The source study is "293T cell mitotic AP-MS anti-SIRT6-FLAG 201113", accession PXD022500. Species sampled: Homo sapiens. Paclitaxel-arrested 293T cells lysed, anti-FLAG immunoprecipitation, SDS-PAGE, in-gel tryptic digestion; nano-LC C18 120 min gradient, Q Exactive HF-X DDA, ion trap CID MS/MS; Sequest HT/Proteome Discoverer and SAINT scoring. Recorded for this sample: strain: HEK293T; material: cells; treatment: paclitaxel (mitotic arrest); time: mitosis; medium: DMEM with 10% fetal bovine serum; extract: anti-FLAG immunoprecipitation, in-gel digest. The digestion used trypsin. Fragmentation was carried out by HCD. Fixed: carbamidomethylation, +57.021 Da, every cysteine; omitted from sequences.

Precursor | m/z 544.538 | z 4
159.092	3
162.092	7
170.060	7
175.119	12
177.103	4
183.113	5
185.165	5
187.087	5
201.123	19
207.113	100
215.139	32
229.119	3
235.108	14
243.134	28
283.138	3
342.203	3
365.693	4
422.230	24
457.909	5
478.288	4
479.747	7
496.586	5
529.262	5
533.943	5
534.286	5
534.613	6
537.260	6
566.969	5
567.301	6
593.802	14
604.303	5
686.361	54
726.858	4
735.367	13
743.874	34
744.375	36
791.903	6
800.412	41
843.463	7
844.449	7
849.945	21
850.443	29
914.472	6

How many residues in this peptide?
Number of residues: 18.

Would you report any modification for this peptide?
No, nothing to report.

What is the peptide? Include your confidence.
SFLEVLDGKIDDLHDFRR
Probability correct: 0.99

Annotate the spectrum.
207.113,a2+
686.361,y11++
800.412,y13++
744.375,y12++ M+1
743.874,y12++
215.139,internal LE-CO
850.443,y14++ M+1
243.134,internal LE
422.230,y6++
849.945,y14++
201.123,internal EV-CO
235.108,b2+
593.802,y9++
735.367,y12-NH3++
175.119,y1+
479.747,y7++
843.463,y6+
567.301,y14+++ M+1
914.472,y15++
537.260,y8++
791.903,b14++
457.909,y11+++
533.943,y13+++
566.969,y14+++
478.288,y3+
365.693,y5++
342.203,internal LEV
229.119,internal EV

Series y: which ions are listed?
y1, y3, y5, y6, y7, y8, y9, y11, y12, y13, y14 and y15.

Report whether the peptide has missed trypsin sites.
Uncut after K9 and R17; total 2.

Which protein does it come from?
Homer protein homolog 2 (HOMER2, Q9NSB8), residues 328 to 345.

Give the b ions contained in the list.
b2 and b14.